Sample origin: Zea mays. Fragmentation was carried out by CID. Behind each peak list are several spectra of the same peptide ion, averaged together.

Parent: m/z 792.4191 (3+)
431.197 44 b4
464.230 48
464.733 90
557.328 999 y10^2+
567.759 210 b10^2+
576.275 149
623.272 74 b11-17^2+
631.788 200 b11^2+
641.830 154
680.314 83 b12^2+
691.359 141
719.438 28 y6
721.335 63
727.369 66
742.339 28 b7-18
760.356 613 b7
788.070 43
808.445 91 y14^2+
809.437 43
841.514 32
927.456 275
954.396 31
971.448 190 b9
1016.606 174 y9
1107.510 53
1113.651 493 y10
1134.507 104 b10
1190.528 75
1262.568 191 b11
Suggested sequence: KAC(+57.02)ASLEPNYQPPVTFVVVQK, 90%
Modifications: carbamidomethylation on C3
Calculated mass: 2374.2355 Da
Matched intensity: 74%
Cleavages seen: 7 of 20